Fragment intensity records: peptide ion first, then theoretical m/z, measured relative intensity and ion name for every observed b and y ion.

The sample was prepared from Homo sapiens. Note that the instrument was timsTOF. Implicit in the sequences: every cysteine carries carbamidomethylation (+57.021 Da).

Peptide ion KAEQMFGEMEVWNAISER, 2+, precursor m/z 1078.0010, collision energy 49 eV
329.182 806 b3
391.194 749 y3
575.315 760 y5
588.281 999 b5
735.349 851 b6
875.437 375 y7
1103.548 556 y9
1181.497 568 b10

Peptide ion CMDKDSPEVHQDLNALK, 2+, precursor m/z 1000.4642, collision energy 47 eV
445.277 999 y4
650.227 884 b5
673.388 394 y6
737.259 739 b6
938.505 567 y8
1199.482 500 b10

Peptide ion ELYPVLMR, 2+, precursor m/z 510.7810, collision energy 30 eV
243.134 371 b2
306.159 431 y2
419.243 308 y3
518.312 382 y4
615.365 999 y5
778.428 200 y6
891.512 178 y7

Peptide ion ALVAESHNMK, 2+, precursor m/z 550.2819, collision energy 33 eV
392.196 246 y3
484.277 212 b5
529.255 343 y4
616.287 999 y5
745.330 488 y6
816.367 922 y7
822.410 232 b8
915.435 290 y8
1028.519 43 y9

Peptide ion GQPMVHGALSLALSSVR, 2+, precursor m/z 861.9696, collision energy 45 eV
361.219 787 y3
414.181 999 b4
513.249 379 b5
632.373 454 y6
650.308 515 b6
745.457 333 y7
832.489 303 y8
945.573 227 y9
1073.631 356 y11
1210.690 333 y12

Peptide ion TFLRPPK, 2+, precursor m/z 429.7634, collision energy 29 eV
249.123 234 b2
341.218 315 y3
497.319 165 y4
518.309 138 b4
610.404 999 y5
615.361 157 b5
757.472 379 y6